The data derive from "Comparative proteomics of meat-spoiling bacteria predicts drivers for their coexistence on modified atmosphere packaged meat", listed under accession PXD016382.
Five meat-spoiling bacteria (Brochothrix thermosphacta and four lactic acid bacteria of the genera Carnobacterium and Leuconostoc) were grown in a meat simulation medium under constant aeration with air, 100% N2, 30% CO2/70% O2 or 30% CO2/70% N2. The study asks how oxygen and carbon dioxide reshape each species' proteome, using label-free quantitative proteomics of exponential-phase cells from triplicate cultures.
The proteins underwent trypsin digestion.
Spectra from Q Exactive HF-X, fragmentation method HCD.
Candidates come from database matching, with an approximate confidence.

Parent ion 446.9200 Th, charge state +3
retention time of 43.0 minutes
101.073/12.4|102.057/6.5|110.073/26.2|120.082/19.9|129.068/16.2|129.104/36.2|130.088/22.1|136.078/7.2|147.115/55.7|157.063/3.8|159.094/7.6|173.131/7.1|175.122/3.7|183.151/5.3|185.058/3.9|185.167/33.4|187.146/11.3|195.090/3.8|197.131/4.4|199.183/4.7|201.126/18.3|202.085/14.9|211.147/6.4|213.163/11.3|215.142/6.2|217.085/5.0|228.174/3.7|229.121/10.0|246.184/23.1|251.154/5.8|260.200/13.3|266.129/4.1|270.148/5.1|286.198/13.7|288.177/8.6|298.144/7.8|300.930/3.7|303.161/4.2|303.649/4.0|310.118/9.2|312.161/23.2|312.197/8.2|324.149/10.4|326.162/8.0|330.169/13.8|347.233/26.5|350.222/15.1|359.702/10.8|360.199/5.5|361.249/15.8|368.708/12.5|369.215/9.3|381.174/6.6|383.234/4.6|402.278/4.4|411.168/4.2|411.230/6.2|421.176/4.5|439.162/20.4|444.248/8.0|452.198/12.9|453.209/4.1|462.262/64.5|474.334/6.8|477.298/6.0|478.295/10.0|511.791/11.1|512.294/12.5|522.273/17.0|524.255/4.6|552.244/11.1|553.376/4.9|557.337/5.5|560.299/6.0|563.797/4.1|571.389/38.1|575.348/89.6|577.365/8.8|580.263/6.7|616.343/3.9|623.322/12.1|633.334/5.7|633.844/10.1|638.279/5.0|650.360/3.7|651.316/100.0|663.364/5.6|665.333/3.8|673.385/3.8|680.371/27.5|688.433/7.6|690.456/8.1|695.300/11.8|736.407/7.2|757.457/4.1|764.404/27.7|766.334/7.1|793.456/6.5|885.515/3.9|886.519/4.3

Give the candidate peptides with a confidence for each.
VIHGDEILDTVK (0.99)

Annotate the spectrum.
- 651.316: b6
- 575.348: y5
- 462.262: y4
- 147.115: y1
- 129.104: y1-H2O
- 185.167: a2
- 764.404: b7
- 347.233: y3
- 110.073: imm(H)
- 312.161: internal LDT-H2O
- 246.184: y2
- 130.088: y1-NH3
- 439.162: internal HGDE
- 201.126: internal TV
- 522.273: b5
- 350.222: b3
- 330.169: internal LDT
- 623.322: a6
- 213.163: b2
- 229.121: internal LD
- 310.118: internal HGD
- 288.177: y5++
- 326.162: b6++
- 444.248: y4-H2O
- 688.433: y6
- 736.407: a7
- 173.131: internal TV-CO
- 102.057: imm(E)
- 251.154: internal IH
- 557.337: y5-H2O
- 217.085: internal DT
- 563.797: y10++
- 195.090: internal HG
- 228.174: y2-H2O